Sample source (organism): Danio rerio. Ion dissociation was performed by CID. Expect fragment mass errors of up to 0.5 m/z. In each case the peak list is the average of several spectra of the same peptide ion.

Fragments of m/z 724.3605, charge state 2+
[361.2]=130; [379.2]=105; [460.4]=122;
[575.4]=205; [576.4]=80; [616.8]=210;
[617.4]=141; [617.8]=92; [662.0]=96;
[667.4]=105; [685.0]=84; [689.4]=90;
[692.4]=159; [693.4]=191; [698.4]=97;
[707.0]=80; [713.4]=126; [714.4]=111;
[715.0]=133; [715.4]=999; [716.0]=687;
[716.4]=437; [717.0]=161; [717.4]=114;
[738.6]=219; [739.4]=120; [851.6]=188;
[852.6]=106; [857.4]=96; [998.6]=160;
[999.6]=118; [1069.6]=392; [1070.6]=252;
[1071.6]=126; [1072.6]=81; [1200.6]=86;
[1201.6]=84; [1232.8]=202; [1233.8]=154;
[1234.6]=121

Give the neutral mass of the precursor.
Computed: 1446.706 Da. Method: (m/z − 1.00728) × 2.

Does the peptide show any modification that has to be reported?
Yes. Modification(s): oxidation on M5.

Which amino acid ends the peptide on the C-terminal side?
Lysine [K].

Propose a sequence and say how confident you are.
{"NTYAM[Oxidation]LYDVITK": 0.99}

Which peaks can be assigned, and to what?
715.4 → precursor-H2O++
1069.6 → y9
1070.6 → y9 iso1
738.6 → y6
616.8 → y10++
575.4 → y5
1232.8 → y10
693.4 → b6-NH3
851.6 → y7
998.6 → y8
692.4 → b6-H2O
1233.8 → y10 iso1
361.2 → b3-H2O or y3
460.4 → y4
739.4 → y6 iso1
999.6 → y8 iso1
852.6 → y7 iso1
379.2 → b3
667.4 → y11++
1200.6 → b10
576.4 → y5 iso1

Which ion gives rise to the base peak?
The identity of the m/z 715.4 peak is precursor-H2O++: the whole peptide after loss of water.

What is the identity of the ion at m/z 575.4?
At m/z 575.4 the ion is y5, which denotes the last 5 residues (DVITK), charge 1+.

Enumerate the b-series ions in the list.
b3 and b10.